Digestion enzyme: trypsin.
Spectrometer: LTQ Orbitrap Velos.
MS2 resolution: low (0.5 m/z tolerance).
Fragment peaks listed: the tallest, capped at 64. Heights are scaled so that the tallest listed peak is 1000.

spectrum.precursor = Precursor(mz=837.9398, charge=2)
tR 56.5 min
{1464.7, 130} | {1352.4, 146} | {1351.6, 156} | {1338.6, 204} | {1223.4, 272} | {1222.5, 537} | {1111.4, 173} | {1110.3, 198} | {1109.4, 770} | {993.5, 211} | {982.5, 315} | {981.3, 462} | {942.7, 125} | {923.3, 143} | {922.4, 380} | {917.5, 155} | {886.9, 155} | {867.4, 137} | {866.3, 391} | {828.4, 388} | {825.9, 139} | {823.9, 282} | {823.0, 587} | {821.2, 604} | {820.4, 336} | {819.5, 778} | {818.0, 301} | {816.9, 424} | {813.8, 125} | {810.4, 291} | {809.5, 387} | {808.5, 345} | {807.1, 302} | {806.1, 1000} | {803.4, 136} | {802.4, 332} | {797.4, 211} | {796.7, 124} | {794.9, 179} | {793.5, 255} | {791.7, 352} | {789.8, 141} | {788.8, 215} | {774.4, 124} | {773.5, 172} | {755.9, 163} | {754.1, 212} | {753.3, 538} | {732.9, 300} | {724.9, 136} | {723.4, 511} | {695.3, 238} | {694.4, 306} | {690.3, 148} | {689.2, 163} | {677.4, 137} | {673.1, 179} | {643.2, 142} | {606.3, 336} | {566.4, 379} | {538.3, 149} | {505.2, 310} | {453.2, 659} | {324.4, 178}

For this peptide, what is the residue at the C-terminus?
Arginine (R).

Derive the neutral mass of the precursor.
Multiplying (m/z − 1.00728) by 2 gives a neutral mass of 1673.865 Da.

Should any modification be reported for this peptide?
Yes, the peptide is modified: oxidation on M9.

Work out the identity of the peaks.
y5 (505.2), y6 (606.3), y7 (753.3), y8 (866.3), y9 (981.3), y10 (1109.4), y11 (1222.5), y12 (1351.6), y13 (1464.7), y13^2 (732.9), b4 (453.2), b5 (566.4), b6 (694.4), b7 (809.5), b8 (922.4), b6-17 (677.4), b12-18 (1338.6), a5 (538.3), y8 isotope (867.4), b8 isotope (923.3), y9 isotope (982.5), y10 isotope (1110.3), y11 isotope (1223.4), y12 isotope (1352.4)

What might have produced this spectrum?
PLLELQDIM[+15.9949]TSVSGR
How sure: 0.99

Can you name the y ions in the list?
y5, y6, y7, y8, y9, y10, y11, y12 and y13.

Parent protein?
Acetyl-CoA carboxylase 1 (Acaca, Q5SWU9), residues 894 to 908.

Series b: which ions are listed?
b4, b5, b6, b7 and b8.

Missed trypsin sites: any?
Zero missed sites.